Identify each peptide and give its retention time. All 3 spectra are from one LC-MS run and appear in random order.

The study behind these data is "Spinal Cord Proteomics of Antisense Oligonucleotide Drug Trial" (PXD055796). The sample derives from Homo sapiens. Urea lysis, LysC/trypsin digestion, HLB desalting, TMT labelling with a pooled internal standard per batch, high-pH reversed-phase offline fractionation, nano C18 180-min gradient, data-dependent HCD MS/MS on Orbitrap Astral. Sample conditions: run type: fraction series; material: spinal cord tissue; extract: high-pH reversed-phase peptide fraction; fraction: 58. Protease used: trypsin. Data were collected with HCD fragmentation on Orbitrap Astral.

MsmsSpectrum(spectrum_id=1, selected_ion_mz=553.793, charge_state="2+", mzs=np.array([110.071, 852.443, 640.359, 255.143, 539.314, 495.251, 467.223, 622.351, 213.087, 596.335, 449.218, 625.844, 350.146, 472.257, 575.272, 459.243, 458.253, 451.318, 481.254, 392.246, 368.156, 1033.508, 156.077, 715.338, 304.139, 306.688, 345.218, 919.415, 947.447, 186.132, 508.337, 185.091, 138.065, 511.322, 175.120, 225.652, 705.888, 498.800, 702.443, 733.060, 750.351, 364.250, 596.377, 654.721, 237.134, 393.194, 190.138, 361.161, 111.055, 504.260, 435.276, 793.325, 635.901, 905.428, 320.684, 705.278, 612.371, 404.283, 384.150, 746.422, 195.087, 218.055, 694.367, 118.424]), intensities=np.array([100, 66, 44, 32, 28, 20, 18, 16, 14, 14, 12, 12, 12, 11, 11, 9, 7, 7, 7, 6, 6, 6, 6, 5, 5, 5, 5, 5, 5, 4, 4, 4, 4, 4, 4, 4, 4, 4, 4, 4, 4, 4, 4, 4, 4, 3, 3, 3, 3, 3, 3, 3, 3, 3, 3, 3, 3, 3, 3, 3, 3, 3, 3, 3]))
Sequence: [TMTpro]-SFTPDHV
Estimated confidence: 90%
Explained peaks:
255.143  y2
467.223  y4
715.338  y6
392.246  b1
539.314  b2
640.359  b3
852.443  b5
495.251  b6++
237.134  y2-H2O
449.218  y4-H2O
622.351  b3-H2O
364.250  a1
511.322  a2
612.371  a3
185.091  int. PD-CO
213.087  int. PD
350.146  int. PDH
110.071  imm H
tR = 3.4 min

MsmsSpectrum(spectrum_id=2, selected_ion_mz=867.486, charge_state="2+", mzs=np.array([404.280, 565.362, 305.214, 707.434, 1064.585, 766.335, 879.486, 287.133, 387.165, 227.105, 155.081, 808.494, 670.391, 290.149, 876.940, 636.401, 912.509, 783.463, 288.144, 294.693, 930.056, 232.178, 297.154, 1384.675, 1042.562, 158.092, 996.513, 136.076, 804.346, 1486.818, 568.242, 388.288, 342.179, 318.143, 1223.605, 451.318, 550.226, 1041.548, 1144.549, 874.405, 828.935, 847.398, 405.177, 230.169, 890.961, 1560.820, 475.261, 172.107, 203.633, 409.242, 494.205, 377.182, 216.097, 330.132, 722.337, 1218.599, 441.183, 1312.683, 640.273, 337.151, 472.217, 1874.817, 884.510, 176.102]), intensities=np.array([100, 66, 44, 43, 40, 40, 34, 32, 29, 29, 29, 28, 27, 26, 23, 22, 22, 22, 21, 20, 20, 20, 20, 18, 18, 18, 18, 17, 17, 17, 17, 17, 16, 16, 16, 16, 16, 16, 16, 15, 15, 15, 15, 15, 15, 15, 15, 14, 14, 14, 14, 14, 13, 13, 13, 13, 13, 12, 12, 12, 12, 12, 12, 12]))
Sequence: [TMTpro]-VHELEQ[Deamidated]QNK[TMTpro]
Estimated confidence: 85%
Alternatives: [TMTpro]-VHELEQQ[Deamidated]NK[TMTpro] - 15%
Explained peaks, assuming the first:
451.318  y1
565.362  y2
1064.585  y6
404.280  b1
670.391  b3
783.463  b4
912.509  b5
1041.548  b6
1312.683  y8-H2O
884.510  a5
305.214  whole tag
tR = 2.0 min

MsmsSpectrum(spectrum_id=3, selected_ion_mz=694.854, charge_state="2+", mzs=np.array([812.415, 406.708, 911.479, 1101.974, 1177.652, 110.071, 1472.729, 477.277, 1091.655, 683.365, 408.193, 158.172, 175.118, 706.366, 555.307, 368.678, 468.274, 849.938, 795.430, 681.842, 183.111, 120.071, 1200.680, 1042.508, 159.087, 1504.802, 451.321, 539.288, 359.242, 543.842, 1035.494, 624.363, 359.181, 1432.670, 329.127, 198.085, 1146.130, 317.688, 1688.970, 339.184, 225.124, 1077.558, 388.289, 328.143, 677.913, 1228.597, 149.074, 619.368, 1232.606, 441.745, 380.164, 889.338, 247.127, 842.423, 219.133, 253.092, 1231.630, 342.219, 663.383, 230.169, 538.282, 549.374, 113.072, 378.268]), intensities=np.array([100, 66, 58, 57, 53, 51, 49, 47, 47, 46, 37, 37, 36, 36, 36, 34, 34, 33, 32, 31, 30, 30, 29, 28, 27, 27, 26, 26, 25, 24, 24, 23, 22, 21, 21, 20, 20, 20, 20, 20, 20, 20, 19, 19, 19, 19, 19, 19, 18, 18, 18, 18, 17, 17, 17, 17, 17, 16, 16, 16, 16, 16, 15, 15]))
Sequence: [TMTpro]-YSQEVMQSL
Estimated confidence: 99%
Explained peaks:
219.133  y2
468.274  b1
555.307  b2
683.365  b3
812.415  b4
911.479  b5
1042.508  b6
tR = 8.5 min